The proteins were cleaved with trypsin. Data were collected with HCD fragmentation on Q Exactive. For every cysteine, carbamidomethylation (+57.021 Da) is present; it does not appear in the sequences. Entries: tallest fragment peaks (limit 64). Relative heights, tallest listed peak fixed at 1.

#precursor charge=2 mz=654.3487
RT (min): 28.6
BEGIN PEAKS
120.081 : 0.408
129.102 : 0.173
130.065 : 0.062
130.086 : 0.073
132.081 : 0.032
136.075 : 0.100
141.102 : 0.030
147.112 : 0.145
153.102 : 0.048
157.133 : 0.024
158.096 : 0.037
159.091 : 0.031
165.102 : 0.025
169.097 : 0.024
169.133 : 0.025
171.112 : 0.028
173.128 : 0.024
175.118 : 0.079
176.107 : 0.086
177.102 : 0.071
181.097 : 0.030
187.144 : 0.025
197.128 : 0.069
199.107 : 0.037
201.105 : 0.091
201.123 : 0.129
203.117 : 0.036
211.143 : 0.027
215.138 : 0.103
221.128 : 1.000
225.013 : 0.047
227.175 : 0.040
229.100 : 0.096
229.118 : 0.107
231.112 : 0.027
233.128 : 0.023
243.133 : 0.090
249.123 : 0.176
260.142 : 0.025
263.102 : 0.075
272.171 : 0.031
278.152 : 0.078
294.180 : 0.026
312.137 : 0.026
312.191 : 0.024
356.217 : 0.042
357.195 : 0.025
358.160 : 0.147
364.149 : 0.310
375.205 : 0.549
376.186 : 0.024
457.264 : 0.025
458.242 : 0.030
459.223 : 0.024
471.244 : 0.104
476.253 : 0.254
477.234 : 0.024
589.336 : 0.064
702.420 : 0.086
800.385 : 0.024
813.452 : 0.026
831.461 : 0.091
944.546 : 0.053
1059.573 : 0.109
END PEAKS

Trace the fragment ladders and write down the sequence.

The precursor m/z of 654.3487 at charge 2+ translates to a neutral mass of 1306.683 Da.

y ladder, read from the C-terminal end, beginning with water plus a proton (19.018):
y1 147.112: +128.094 = K
y2 278.152: +131.040 = M
y3 375.205: +97.053 = P
y4 476.253: +101.048 = T
y5 589.336: +113.083 = L/I
y6 702.420: +113.084 = L/I
y7 831.461: +129.041 = E
y8 944.546: +113.085 = L/I
y9 1059.573: +115.027 = D
The whole peptide (MH+) lies 248.12 above the last y ion, matching a gap, perhaps F + T

b ions read from the N-terminal end; the starting point is a proton (1.007):
b2 249.123: +248.116 = a gap, perhaps F + T
b3 364.149: +115.026 = D
b4 477.234: +113.085 = L/I

Together the steps give [248.116]DLELLTPMK, with each open stretch written as its mass. Leu and Ile weigh the same, so both are written L.

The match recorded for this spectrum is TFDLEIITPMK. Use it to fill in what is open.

248.116 Da is TF, whose residues add up to 248.116.
The peptide's calculated mass is 1306.684 Da.

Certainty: 0.99
Annotation:
120.081: Imm-F
129.102: y_1-H2O
130.086: y_1-NH3
147.112: y_1
171.112: internal-TP-CO
181.097: internal-TP-H2O
187.144: internal-IT-CO
197.128: internal-IT-H2O
199.107: internal-TP
201.105: internal-PM-CO
201.123: internal-DL-CO
215.138: internal-IT
221.128: a_2
227.175: internal-II
229.100: internal-PM
229.118: internal-DL
231.112: b_2-H2O
243.133: internal-LE
249.123: b_2
260.142: y_2-H2O
263.102: internal-FD
278.152: y_2
294.180: internal-ITP-H2O
312.191: internal-ITP
356.217: internal-LEI
357.195: y_3-H2O
358.160: internal-DLE
364.149: b_3
375.205: y_3
376.186: internal-FDL
457.264: internal-EIIT
458.242: y_4-H2O
459.223: b_4-H2O
471.244: internal-DLEI
476.253: y_4
477.234: b_4
589.336: y_5
702.420: y_6
813.452: y_7-H2O
831.461: y_7
944.546: y_8
1059.573: y_9